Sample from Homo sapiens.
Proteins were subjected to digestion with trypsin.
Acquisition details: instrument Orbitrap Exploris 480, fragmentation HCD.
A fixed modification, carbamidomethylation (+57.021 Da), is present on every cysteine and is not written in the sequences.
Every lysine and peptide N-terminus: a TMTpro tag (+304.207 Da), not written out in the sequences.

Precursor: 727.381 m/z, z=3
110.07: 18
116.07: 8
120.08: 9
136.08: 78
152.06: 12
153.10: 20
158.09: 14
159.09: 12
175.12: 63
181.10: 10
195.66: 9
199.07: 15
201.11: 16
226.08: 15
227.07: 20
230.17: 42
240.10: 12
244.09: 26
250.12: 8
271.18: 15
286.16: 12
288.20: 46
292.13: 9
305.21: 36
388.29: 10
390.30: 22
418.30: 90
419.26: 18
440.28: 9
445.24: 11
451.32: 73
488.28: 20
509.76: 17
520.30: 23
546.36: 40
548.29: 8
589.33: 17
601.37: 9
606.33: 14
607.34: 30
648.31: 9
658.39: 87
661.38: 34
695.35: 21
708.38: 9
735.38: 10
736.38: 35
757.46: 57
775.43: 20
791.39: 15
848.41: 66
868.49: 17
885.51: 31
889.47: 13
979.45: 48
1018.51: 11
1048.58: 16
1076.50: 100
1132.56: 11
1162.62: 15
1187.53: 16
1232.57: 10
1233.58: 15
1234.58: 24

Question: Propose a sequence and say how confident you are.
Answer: IQDNNENYQVGLAELR (almost certain)

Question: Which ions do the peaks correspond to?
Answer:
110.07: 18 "unknown"
116.07: 8 "unknown"
120.08: 9 "unknown"
136.08: 78 "Y immonium"
152.06: 12 "unknown"
153.10: 20 "unknown"
158.09: 14 "y1-NH3"
159.09: 12 "unknown"
175.12: 63 "y1"
181.10: 10 "unknown"
195.66: 9 "unknown"
199.07: 15 "unknown"
201.11: 16 "unknown"
226.08: 15 "unknown"
227.07: 20 "unknown"
230.17: 42 "unknown"
240.10: 12 "unknown"
244.09: 26 "internal QD"
250.12: 8 "unknown"
271.18: 15 "y2-NH3"
286.16: 12 "unknown"
288.20: 46 "y2"
292.13: 9 "internal YQ"
305.21: 36 "whole tag"
388.29: 10 "unknown"
390.30: 22 "a1"
418.30: 90 "b1"
419.26: 18 "unknown"
440.28: 9 "unknown"
445.24: 11 "unknown"
451.32: 73 "unknown"
488.28: 20 "y4"
509.76: 17 "unknown"
520.30: 23 "unknown"
546.36: 40 "b2"
548.29: 8 "unknown"
589.33: 17 "unknown"
601.37: 9 "y5"
606.33: 14 "unknown"
607.34: 30 "unknown"
648.31: 9 "unknown"
658.39: 87 "y6"
661.38: 34 "b3"
695.35: 21 "unknown"
708.38: 9 "unknown"
735.38: 10 "unknown"
736.38: 35 "unknown"
757.46: 57 "y7"
775.43: 20 "b4"
791.39: 15 "unknown"
848.41: 66 "unknown"
868.49: 17 "y8-NH3"
885.51: 31 "y8"
889.47: 13 "b5"
979.45: 48 "unknown"
1018.51: 11 "b6"
1048.58: 16 "y9"
1076.50: 100 "unknown"
1132.56: 11 "b7"
1162.62: 15 "y10"
1187.53: 16 "unknown"
1232.57: 10 "unknown"
1233.58: 15 "unknown"
1234.58: 24 "unknown"
Likely interfering peptide: NTSEQDQPMGGWEMIR/3 at m/z 728.34, with b2 520.30, y4 548.29, b3 607.34, b4 736.38, y6 791.39, y7 848.41, y8 979.45, y9 1076.50